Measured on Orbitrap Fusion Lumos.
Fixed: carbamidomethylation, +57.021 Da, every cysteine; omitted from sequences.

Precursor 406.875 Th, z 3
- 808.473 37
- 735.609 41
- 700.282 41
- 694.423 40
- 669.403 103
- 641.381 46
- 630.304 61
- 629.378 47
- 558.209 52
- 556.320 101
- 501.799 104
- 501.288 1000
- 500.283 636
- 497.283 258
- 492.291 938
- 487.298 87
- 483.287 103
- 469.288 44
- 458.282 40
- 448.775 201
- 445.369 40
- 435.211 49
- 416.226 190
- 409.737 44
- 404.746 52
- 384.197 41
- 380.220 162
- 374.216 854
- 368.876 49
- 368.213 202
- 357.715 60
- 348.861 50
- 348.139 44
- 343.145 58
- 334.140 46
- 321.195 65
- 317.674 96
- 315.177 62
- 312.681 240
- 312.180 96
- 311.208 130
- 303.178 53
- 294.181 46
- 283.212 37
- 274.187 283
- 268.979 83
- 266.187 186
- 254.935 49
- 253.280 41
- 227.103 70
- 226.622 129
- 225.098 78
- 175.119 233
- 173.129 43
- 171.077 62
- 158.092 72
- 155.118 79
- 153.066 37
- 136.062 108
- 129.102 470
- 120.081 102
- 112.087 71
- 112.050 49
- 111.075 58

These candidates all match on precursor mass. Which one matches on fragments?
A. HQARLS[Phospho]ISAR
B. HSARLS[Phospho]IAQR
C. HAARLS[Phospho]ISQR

It's B: HSARLS[Phospho]IAQR.

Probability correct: 0.99
Fragment ions: 112.09 imm(R-NH3) | 158.09 y1-NH3 | 175.12 y1 | 225.10 b2 | 226.62 b4^2 | 303.18 y2 | 315.18 internal SAR | 317.67 b6-H3PO4^2 | 374.22 y3 | 384.20 y6^2 | 409.74 b8-H3PO4^2 | 435.21 b4-NH3 | 448.78 y8-H3PO4^2 | 469.29 y4-H2O | 487.30 y4 | 492.29 y9-H3PO4^2 | 556.32 y5-H3PO4 | 669.40 y6-H3PO4